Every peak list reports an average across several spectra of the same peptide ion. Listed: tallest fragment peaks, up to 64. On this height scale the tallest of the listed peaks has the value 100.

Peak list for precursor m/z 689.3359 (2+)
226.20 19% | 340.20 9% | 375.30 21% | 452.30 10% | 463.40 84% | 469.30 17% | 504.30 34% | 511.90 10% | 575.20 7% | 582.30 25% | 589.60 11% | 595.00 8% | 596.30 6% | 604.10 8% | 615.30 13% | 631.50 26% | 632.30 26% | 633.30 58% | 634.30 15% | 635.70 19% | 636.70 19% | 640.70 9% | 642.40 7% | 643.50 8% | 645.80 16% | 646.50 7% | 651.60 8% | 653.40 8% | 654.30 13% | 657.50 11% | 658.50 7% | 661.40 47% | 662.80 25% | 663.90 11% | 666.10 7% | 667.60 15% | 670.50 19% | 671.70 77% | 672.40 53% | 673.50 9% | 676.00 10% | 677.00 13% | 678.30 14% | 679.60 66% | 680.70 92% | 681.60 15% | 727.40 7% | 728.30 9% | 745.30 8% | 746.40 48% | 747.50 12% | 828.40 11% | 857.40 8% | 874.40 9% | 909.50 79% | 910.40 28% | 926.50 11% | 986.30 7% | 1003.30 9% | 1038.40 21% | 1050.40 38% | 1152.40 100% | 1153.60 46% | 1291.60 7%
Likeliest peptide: PQNEYIEESIR
Chance of being right: 0.99
Bond coverage: 7 of 10
Protein match: Ribosome biogenesis protein nsa2 (nsa2, Q9UU79)
Location: 2-12
Assignments: 1152.40 -> y9; 680.70 -> precursor-H2O^2; 909.50 -> y7; 633.30 -> y5; 746.40 -> y6; 1153.60 -> y9+i; 504.30 -> y4; 910.40 -> y7+i; 632.30 -> b5; 1038.40 -> y8; 375.30 -> y3; 226.20 -> b2; 469.30 -> b4; 634.30 -> y5+i; 615.30 -> b5-NH3 or y5-H2O; 747.50 -> y6+i; 452.30 -> b4-NH3; 874.40 -> b7; 340.20 -> b3; 728.30 -> b6-NH3; 745.30 -> b6; 857.40 -> b7-NH3; 727.40 -> b6-H2O; 986.30 -> b8-NH3

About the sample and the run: Sample origin: Schizosaccharomyces pombe. Method used for fragmentation: CID. Expect fragment mass errors of up to 0.5 m/z.